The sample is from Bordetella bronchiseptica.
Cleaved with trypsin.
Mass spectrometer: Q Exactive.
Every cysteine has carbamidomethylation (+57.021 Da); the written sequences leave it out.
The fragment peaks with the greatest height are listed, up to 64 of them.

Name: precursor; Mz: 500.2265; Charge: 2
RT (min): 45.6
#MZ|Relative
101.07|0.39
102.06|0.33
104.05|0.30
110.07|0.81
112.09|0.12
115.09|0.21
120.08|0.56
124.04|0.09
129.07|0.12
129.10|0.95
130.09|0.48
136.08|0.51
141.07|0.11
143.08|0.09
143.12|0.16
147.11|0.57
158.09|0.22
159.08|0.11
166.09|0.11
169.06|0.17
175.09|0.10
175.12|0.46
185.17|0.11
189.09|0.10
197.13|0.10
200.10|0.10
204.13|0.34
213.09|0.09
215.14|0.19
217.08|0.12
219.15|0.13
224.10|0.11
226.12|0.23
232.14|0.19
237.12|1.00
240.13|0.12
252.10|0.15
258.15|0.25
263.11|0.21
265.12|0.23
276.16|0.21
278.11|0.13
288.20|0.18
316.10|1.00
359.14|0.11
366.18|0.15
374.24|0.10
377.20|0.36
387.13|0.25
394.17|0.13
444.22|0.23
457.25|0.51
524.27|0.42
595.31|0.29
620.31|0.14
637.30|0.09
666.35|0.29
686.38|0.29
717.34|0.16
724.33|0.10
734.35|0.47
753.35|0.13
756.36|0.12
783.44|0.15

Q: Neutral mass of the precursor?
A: 998.438 Da = 2 × (m/z − 1.00728).

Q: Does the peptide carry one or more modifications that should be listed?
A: Yes, as follows: oxidation on M3.

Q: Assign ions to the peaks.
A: {"147.11": "y(1)", "276.16": "y(2)", "377.20": "y(3)", "524.27": "y(4)", "595.31": "y(5)", "666.35": "y(6)", "129.10": "y(1)-18", "130.09": "y(1)-17", "258.15": "y(2)-18", "169.06": "b(2)-18", "316.10": "b(3)-18", "387.13": "b(4)-18", "102.06": "a(1)", "159.08": "a(2)", "104.05": "imm(M)", "120.08": "imm(F)"}

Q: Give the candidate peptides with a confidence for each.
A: EGM(ox)AAFTEK
Confidence: very high, 99%

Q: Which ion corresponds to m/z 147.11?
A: Assignment for m/z 147.11: y(1), i.e. the last residue (K), charge 1+.